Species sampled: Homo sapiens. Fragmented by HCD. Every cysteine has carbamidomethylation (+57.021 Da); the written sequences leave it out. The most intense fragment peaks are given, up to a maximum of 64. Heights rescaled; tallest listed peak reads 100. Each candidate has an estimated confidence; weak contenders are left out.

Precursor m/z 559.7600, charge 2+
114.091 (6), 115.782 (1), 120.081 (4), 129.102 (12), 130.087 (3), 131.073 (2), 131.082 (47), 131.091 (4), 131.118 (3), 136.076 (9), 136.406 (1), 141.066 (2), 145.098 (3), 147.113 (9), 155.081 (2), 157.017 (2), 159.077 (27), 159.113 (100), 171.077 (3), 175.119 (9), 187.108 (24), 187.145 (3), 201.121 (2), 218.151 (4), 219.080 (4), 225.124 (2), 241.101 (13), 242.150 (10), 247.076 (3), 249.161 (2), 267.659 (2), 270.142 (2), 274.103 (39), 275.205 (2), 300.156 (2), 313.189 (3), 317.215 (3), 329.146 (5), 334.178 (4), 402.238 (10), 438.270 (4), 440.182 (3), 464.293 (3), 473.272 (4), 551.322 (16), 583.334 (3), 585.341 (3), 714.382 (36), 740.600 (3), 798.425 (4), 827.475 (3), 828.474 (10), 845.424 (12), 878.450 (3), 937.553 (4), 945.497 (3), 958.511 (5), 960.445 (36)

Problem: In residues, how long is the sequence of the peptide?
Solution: 10 residues.

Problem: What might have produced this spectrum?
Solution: SADMYSFVAK
Reliability: 90%

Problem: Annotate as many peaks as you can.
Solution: 147.113 y1 | 218.151 y2 | 317.215 y3 | 464.293 y4 | 551.322 y5 | 714.382 y6 | 845.424 y7 | 960.445 y8 | 159.077 b2 | 274.103 b3 | 129.102 y1-18 | 130.087 y1-17 | 201.121 y2-17 | 141.066 b2-18 | 131.082 a2 | 219.080 int DM-28 | 247.076 int DM | 334.178 int SFV | 120.081 immonium F | 136.076 immonium Y

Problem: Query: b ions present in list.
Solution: b2 and b3.